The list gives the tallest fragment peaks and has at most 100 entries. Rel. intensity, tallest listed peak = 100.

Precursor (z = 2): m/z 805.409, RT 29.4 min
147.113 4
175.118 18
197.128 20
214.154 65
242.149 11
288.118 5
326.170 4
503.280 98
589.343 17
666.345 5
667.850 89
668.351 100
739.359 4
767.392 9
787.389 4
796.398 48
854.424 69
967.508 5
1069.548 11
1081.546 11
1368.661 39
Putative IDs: {"QITGENISTYPSATK": "99%"}
Modifications: none
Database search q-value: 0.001
Annotated peaks: 147.113 -> y(1) | 503.280 -> y(5) | 666.345 -> y(6) | 767.392 -> y(7) | 854.424 -> y(8) | 967.508 -> y(9) | 1081.546 -> y(10) | 1368.661 -> y(13) | 242.149 -> b(2) | 326.170 -> b(3)-NH3 | 739.359 -> b(7)-NH3 | 214.154 -> a(2) | 796.398 -> p-H2O++ | 288.118 -> int. TGE

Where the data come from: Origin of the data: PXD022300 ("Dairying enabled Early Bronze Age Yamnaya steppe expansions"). Sample conditions: organism: Homo sapiens; material: dental calculus (ancient). enzyme=trypsin. Instrument | Q Exactive HF.